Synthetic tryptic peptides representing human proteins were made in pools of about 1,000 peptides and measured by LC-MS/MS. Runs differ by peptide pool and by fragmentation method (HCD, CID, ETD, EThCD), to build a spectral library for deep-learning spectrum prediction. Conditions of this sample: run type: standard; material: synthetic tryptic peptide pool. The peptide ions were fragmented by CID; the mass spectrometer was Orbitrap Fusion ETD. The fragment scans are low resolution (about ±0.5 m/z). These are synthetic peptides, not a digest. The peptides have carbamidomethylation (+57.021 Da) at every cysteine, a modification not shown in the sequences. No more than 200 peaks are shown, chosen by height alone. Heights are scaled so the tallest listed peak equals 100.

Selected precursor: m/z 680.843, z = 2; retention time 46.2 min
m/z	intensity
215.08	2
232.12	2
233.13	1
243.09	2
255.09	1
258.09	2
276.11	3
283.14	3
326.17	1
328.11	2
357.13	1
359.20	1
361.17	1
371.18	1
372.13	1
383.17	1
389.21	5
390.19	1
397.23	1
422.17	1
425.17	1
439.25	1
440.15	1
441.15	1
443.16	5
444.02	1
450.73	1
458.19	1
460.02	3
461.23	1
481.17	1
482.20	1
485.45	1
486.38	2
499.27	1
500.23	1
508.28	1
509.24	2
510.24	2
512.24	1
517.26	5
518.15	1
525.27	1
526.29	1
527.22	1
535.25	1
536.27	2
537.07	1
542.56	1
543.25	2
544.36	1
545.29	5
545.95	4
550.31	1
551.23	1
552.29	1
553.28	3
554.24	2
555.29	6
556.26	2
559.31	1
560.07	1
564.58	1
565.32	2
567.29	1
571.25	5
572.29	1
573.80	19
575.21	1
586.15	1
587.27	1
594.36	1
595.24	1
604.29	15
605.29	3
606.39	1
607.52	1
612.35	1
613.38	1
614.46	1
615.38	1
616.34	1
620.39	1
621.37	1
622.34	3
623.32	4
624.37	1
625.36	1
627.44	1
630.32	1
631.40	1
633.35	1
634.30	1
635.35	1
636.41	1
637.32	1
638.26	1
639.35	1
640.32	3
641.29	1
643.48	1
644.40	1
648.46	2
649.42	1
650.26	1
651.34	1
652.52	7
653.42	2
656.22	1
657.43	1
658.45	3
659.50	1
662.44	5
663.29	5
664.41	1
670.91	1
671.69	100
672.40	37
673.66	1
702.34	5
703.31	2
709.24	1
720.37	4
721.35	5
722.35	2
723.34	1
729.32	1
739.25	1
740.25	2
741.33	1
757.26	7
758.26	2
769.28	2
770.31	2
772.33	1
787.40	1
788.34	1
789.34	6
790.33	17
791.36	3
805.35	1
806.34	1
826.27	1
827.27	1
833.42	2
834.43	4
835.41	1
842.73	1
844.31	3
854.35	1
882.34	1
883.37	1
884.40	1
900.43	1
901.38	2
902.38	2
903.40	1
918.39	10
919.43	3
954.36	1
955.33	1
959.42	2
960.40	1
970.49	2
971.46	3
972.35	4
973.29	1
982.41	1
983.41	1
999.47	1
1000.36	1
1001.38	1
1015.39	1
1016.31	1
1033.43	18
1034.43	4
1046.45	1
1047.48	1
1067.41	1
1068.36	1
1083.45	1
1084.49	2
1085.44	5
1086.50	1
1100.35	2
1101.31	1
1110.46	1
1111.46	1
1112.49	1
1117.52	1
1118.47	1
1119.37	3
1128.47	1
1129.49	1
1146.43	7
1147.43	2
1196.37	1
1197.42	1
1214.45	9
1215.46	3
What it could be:
1) DVLDQWSQLEK (confidence 0.99)
Calculated mass: 1359.6670 Da
Explained intensity: 50%
Precursor neutral mass: 1359.671 Da
Order not shown by the fragments: none
What each peak is:
y2	276.11
y3	389.21
y3 iso1	390.19
b4	443.16
b4 iso1	444.02
y4	517.26
y4 iso1	518.15
b5-H2O	553.28
b5	571.25
b5 iso1	572.29
y9++	573.80
y5	604.29
y5 iso1	605.29
y10++	623.32
precursor-H2O++	671.69
b6-NH3	740.25
b6-NH3 iso1	741.33
b6	757.26
b6 iso1	758.26
y6	790.33
y6 iso1	791.36
b7	844.31
y7	918.39
y7 iso1	919.43
b8	972.35
b8 iso1	973.29
y8	1033.43
y8 iso1	1034.43
b9	1085.44
b9 iso1	1086.50
y9	1146.43
y9 iso1	1147.43
b10	1214.45
b10 iso1	1215.46